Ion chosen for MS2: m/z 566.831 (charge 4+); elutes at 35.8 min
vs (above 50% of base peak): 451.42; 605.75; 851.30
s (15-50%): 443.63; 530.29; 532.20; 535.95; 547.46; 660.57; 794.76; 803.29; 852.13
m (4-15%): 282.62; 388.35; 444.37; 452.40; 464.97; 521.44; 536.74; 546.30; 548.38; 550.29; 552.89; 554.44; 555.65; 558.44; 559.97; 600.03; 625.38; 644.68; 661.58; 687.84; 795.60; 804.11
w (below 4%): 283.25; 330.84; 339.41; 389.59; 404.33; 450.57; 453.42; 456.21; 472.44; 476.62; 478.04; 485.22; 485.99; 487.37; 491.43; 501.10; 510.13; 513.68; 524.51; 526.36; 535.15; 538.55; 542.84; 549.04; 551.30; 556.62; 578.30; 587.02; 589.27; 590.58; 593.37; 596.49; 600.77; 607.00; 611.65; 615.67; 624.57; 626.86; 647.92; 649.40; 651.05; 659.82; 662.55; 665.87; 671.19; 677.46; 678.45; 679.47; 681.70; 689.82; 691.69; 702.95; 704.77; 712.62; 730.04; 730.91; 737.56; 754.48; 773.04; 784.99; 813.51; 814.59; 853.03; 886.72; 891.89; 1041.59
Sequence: K(tmtpro)NIPEGSHQYELLK(tmtpro)
Confidence: fairly high, 90%
Share of listed intensity explained: 58%
Backbone bonds with an ion: 7 of 13
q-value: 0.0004
Precursor neutral mass: 2263.295 Da
Peak identities:
451.42 → y(1)
452.40 → y(1) M+1
530.29 → b(11)+++
535.95 → y(11)+++
547.46 → b(2)
548.38 → b(2) M+1
605.75 → b(13)+++
660.57 → b(3) or y(3)-NH3
677.46 → y(3)
730.04 → b(10)++
794.76 → b(11)++
803.29 → y(11)++
851.30 → b(12)++
886.72 → b(5)

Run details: The sample under study is from Homo sapiens. Proteins were digested with trypsin. The spectra were recorded with CID fragmentation. MS2 resolution: low (0.5 m/z tolerance).